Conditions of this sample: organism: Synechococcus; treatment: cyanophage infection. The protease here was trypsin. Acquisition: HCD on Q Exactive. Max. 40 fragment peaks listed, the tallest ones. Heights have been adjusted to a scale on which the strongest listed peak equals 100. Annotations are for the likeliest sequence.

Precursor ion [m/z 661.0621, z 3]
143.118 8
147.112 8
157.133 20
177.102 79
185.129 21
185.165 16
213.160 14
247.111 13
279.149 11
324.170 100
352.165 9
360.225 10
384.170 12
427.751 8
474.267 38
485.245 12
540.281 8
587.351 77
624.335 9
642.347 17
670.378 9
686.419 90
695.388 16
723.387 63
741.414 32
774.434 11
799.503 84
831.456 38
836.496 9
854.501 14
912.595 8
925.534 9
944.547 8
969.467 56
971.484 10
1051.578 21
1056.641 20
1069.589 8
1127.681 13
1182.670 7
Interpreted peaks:
- y1, 147.112
- y3, 360.225
- y4, 474.267
- y5, 587.351
- y6, 686.419
- y7, 799.503
- y8, 912.595
- y10, 1056.641
- y11, 1127.681
- b2, 185.129
- b7, 642.347
- b8, 741.414
- b9, 854.501
- b10, 925.534
- b12, 1069.589
- b13, 1182.670
- b7-H2O, 624.335
- b12-H2O, 1051.578
- a2, 157.133
- internal VL-CO, 185.165
- internal VL, 213.160
Proposed peptide: LATGAVEVLASGIIVLNNVK (99%)
PTMs: none | Precursor mass error: +1.3 ppm | Explained intensity: 53% | Backbone bonds with an ion: 12 of 19 | Measured neutral mass: 1980.164 Da